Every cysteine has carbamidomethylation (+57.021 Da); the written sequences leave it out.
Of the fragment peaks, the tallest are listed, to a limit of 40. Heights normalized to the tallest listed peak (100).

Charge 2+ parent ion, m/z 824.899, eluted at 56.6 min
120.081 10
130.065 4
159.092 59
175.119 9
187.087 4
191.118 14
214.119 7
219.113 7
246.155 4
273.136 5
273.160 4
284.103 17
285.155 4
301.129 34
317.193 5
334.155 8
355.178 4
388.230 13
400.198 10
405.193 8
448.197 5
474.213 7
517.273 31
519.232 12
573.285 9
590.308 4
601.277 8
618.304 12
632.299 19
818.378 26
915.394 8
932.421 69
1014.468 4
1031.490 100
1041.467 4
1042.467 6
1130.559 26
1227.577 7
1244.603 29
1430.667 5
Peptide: AFWNVVNWDEAAAR
Match confidence: 0.99
Elemental formula: C76H105N21O21; Matched intensity: 89%; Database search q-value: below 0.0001; Precursor neutral mass: 1647.783 Da
Fragment annotation: 1031.490 (y9); 932.421 (y8); 159.092 (immonium W); 301.129 (int. WN); 517.273 (y5); 1244.603 (y11); 818.378 (y7); 1130.559 (y10); 632.299 (y6); 191.118 (a2); 388.230 (y4); 618.304 (b5); 519.232 (b4); 120.081 (immonium F); 400.198 (int. WNV); 175.119 (y1); 915.394 (y8-NH3); 334.155 (int. FW); 601.277 (b5-NH3); 405.193 (b3); 214.119 (int. NV); 219.113 (b2); 1227.577 (y11-NH3); 448.197 (int. FWN); 273.136 (int. WN-CO); 317.193 (y3); 1014.468 (y9-NH3); 590.308 (a5); 246.155 (y2)

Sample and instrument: The sample was digested using trypsin. Precursors were fragmented using HCD; instrument: Q Exactive HF.